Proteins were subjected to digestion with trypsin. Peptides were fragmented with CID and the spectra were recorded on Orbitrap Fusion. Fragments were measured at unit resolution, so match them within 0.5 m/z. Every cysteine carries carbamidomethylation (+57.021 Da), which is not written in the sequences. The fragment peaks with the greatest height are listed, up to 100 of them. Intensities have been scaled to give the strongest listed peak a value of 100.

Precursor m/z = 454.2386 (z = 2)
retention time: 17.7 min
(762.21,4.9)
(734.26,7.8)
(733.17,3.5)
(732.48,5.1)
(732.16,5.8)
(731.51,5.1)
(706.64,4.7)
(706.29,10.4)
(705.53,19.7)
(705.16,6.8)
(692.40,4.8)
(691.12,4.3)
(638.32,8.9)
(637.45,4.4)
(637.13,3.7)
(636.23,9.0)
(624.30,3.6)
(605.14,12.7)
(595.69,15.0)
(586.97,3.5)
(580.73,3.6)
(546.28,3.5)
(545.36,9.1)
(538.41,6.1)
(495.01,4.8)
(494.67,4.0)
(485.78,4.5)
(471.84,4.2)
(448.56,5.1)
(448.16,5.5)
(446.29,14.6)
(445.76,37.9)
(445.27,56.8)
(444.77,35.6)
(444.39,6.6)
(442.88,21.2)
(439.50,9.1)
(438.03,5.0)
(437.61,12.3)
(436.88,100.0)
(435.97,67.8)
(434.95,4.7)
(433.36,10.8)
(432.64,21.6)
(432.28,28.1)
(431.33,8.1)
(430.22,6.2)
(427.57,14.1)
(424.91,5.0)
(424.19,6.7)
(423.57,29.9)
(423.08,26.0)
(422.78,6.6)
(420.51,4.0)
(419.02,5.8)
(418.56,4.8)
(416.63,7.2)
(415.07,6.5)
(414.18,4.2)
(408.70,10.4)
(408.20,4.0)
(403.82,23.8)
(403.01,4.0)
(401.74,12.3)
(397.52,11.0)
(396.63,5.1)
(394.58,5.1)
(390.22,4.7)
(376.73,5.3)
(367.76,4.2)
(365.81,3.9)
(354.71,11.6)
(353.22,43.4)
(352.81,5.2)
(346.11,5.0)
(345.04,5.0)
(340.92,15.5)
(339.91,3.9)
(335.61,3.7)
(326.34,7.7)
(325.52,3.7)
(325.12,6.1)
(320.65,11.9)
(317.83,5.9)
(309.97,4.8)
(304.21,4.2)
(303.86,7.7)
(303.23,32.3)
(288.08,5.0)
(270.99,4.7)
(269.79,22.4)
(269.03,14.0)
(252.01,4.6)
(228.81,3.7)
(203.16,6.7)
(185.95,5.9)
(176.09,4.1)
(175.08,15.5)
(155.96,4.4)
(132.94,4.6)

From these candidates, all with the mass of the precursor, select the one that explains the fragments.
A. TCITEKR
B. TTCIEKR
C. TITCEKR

The answer is B. Count of matched b and y ions: 6 for A, 10 for B and 6 for C.

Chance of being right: 99%
Identified fragments: y2 (303.23), y3 (432.28), y4 (545.36), y5 (705.53), y5(2+) (353.22), y6(2+) (403.82), b2 (203.16), b5 (605.14), y1 or a2 (175.08), prec-H2O(2+) (445.27), y4+i (546.28)